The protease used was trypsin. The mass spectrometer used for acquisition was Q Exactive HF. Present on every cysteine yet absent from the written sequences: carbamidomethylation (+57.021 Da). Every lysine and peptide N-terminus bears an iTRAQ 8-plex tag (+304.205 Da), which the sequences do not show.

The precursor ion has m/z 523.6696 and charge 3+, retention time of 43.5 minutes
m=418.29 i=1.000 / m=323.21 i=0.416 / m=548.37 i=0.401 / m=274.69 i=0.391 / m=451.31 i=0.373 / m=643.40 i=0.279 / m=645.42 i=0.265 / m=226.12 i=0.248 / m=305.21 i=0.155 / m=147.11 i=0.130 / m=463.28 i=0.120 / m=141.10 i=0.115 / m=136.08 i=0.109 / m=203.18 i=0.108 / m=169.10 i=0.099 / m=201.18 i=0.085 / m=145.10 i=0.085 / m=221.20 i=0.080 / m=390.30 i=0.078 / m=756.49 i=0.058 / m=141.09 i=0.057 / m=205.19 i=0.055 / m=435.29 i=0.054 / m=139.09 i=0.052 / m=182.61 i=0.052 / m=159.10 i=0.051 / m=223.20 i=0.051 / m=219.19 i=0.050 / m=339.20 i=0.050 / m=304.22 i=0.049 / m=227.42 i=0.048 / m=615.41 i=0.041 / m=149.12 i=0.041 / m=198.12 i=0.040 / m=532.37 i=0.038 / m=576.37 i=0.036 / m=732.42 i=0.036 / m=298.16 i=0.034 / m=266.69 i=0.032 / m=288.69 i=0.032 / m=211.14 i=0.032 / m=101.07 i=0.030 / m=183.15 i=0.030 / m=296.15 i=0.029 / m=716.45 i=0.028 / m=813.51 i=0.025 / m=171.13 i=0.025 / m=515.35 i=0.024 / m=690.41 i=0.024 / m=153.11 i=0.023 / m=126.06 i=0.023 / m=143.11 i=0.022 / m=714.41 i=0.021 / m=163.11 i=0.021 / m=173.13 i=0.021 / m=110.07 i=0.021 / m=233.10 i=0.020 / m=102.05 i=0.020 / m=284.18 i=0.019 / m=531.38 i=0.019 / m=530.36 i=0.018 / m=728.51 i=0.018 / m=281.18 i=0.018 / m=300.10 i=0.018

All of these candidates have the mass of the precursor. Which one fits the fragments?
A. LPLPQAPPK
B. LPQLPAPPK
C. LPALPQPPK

B; LPQLPAPPK. Matched ions (b and y): 8 for A, 11 for B and 7 for C.

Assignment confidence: very strong
Assignments: 101.07 is imm(Q); 169.10 is PA internal; 183.15 is LP-CO internal; 198.12 is PQ-CO internal; 211.14 is LP internal; 226.12 is PQ internal; 274.69 is y2^2; 323.21 is y3^2; 390.30 is a1; 418.29 is b1; 451.31 is y1; 515.35 is b2; 530.36 is y2-H2O; 548.37 is y2; 615.41 is a3; 643.40 is b3; 645.42 is y3; 716.45 is y4; 756.49 is b4; 813.51 is y5